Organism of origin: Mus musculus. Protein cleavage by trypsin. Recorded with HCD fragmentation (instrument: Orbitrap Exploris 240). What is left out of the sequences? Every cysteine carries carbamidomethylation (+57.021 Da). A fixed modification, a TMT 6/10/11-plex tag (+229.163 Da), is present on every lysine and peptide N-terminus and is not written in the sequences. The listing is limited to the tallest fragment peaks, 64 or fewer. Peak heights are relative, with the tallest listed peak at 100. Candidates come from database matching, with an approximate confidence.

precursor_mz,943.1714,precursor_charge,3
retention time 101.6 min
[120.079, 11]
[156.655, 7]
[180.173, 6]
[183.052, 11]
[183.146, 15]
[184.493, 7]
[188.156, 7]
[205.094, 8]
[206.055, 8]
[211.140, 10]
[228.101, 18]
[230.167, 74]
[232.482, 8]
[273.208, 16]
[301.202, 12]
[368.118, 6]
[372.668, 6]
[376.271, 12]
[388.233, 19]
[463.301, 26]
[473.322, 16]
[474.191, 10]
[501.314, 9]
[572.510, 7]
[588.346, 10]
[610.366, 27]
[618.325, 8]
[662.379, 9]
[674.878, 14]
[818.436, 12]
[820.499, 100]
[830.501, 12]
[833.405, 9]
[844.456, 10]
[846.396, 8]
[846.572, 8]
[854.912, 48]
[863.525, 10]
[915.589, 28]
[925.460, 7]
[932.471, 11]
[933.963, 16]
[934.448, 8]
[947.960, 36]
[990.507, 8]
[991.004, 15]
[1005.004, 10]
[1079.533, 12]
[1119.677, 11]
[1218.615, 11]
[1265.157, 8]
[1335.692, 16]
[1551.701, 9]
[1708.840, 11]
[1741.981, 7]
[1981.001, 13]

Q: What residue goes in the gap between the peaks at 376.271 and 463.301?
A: They sit 87.030 apart, and that matches serine (S) (residue mass 87.032).

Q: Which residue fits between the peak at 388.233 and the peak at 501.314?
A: Gap of 113.081 observed, consistent with residue mass 113.084 for leucine or isoleucine (L/I).

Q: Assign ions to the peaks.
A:
imm(F): 120.079
int IP-CO: 183.146
int IP: 211.140
cleaved tag: 230.167
a1+: 273.208
b1+: 301.202
y1+: 376.271
b2+: 388.233
y2+: 463.301
a3+: 473.322
int PNFD: 474.191
b3+: 501.314
b4+: 588.346
y3+: 610.366
b9++: 618.325
b6+: 818.436
y5+: 820.499
b13-NH3++: 846.396
b13++: 854.912
b7+: 932.471
b15++: 947.960
b8+: 1079.533
y8+: 1119.677
b9-NH3+: 1218.615

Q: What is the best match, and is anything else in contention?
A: ASISTENFRPNFDVSIPLFSK
How sure: 99%